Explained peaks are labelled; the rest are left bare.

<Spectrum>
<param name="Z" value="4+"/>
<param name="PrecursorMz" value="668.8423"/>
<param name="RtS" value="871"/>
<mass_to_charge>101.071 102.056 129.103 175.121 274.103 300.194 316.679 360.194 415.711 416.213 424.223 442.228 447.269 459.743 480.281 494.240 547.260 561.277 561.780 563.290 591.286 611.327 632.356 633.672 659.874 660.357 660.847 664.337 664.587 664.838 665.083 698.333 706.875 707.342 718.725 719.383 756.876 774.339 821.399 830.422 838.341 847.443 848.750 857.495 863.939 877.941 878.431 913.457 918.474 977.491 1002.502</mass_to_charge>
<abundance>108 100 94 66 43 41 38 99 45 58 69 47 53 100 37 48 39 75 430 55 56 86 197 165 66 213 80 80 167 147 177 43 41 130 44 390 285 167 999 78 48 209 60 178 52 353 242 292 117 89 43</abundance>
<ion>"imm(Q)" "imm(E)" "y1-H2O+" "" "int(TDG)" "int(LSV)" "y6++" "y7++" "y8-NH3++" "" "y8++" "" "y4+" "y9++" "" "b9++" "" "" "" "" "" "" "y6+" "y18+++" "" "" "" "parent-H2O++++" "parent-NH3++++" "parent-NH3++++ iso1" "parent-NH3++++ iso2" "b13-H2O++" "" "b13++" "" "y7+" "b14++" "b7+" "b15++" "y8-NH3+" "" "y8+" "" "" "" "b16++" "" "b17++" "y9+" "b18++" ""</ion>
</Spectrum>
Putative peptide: NGRTETDGRPELSVEIAQSGQSGRK (highly likely)
Mods: none
Elemental formula: C107H182N38O42
Bonds covered: 10 of 24
Neutral mass: 2671.340 Da

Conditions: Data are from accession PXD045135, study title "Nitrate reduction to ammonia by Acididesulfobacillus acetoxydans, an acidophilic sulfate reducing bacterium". The sample was sourced from Acididesulfobacillus acetoxydans. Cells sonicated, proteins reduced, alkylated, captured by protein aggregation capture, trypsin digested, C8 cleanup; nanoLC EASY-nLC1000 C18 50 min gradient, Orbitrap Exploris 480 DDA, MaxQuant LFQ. Cleavage enzyme: trypsin. MS/MS on Orbitrap Exploris 480, fragmentation by HCD.